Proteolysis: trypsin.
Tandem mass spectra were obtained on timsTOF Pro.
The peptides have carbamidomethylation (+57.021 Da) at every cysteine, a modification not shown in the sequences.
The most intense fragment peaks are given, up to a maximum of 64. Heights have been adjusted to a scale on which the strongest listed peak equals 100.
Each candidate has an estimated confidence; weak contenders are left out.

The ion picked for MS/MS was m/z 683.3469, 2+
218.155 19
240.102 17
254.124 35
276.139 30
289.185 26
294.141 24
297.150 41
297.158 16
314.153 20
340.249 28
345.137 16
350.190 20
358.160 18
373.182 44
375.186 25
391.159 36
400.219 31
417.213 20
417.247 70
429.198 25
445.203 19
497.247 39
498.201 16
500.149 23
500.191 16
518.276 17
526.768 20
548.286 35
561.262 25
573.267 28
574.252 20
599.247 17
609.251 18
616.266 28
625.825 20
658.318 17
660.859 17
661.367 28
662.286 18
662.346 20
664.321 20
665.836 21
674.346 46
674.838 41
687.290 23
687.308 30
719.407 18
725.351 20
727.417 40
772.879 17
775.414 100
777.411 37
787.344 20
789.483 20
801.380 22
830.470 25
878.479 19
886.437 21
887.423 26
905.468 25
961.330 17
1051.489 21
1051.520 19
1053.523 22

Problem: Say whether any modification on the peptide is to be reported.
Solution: None.

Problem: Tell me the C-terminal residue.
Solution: K = lysine.

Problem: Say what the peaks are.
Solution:
ion	m/z
y7	775.414
y4	417.247
precursor-H2O++	674.346
precursor-NH3++	674.838
int(FEN)	391.159
y5	548.286
y4-NH3	400.219
b6-H2O	687.308
b5-H2O	573.267
y6	661.367
y3	289.185
y8-NH3	887.423
b7-NH3	801.380
y8-H2O	886.437
b5-NH3	574.252
b4-NH3	445.203
y9	1051.520
b3-H2O	297.158

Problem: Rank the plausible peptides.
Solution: QSVFENIMQAAK, very strong, 99%